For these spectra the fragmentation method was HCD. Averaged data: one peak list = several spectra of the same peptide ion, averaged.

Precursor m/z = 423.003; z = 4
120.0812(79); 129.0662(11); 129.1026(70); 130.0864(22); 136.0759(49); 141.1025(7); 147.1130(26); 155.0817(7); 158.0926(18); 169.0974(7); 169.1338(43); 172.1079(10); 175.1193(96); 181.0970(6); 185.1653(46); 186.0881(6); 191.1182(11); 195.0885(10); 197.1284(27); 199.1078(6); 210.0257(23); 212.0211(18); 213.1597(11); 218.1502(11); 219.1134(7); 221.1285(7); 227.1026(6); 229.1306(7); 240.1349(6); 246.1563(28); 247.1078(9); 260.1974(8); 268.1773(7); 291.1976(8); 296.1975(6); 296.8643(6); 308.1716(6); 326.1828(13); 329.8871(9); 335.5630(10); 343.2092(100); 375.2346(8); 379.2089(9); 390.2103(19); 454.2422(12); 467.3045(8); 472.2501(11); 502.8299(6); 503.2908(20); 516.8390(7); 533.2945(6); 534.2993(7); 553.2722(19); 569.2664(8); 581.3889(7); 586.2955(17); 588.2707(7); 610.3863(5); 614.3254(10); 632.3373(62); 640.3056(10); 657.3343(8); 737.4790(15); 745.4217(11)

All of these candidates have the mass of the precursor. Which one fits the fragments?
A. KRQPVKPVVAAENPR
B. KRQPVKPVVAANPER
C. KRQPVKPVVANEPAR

KRQPVKPVVANEPAR, candidate C.

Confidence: high, 99%
Identified fragments: 343.2092 y3, 175.1193 y1, 246.1563 y2, 158.0926 y1-NH3, 586.2955 y5, 737.4790 b6, 326.1828 y3-NH3, 454.2422 y4-H2O, 472.2501 y4, 172.1079 y3(2+), 640.3056 y6-NH3, 569.2664 y5-NH3, 657.3343 y6, 467.3045 b8(2+), 229.1306 y2-NH3, 268.1773 b2-NH3, 516.8390 b9(2+), 296.1975 internal PVV